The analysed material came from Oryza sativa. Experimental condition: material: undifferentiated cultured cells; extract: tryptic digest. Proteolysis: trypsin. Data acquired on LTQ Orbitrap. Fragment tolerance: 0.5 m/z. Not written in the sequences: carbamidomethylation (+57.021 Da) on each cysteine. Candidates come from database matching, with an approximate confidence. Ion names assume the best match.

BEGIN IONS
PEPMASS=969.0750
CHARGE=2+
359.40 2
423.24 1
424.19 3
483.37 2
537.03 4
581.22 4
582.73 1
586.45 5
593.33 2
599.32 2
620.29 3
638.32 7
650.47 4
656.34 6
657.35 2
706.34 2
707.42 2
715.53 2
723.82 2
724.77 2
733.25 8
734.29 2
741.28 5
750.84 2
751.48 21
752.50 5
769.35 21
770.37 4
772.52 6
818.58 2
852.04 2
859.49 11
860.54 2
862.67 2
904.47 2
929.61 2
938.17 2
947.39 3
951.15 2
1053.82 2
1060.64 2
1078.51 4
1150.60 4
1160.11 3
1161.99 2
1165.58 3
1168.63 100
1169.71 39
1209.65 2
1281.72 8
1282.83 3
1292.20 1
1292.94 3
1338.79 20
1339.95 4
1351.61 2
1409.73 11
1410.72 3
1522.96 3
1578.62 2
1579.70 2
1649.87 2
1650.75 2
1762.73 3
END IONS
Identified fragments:
359.40 → y3
586.45 → y6
715.53 → y7
772.52 → y8
859.49 → y9
1168.63 → y12
1281.72 → y13
1338.79 → y14
1409.73 → y15
1522.96 → y16
656.34 → b7
769.35 → b8
1078.51 → b11
1165.58 → b12
1351.61 → b14
1649.87 → b18
1150.60 → y12-H2O
581.22 → b6-H2O
638.32 → b7-H2O
751.48 → b8-H2O
947.39 → b10-H2O
741.28 → a8
657.35 → b7 13C
752.50 → b8-H2O 13C
770.37 → b8 13C
860.54 → y9 13C
1169.71 → y12 13C
1282.83 → y13 13C
1339.95 → y14 13C
1410.72 → y15 13C
1650.75 → b18 13C
Putative peptide: LTSLLAGLPVLSGEGGLALR
Conf.: confident, 99%
Modified residues: none | Share of listed intensity explained: 81% | Bond coverage: 11 of 19 | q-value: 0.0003 | Order not shown by the fragments: L1-L4, P9-L11, G15-L17, L19-R20